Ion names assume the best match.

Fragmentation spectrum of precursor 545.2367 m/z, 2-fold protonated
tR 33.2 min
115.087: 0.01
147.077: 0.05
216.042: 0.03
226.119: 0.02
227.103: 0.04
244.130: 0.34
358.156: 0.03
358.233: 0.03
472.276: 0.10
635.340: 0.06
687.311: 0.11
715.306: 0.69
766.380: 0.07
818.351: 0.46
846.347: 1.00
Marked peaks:
- y1, 147.077
- y2, 244.130
- b1, 358.233
- b3, 472.276
- b4, 715.306
- b5, 846.347
- y2-H2O, 226.119
- y2-NH3, 227.103
- a4, 687.311
- a5, 818.351
- imm Y(ph), 216.042
Putative peptide: (tmt)-QGGY(ph)MPQ - high, 99%
Modified residues: a TMT 6/10/11-plex tag on the N-terminus and phosphorylation on Y4; Monoisotopic mass: 1088.4565 Da; Error: +2.2 ppm; Matched intensity: 95%; Bonds covered: 5 of 6; Organism: Homo sapiens; Stretches of unproven order: none

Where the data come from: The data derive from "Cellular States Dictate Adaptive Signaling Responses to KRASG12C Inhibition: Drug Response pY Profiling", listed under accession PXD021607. Organism: Homo sapiens. Sample details: material: KRAS G12C lung cancer cell lines; genotype: KRAS G12C; extract: phosphotyrosine peptide enrichment (anti-pY-1000 and IMAC). The peptides come from proteins digested with trypsin. Measurements were performed with Q Exactive as the instrument.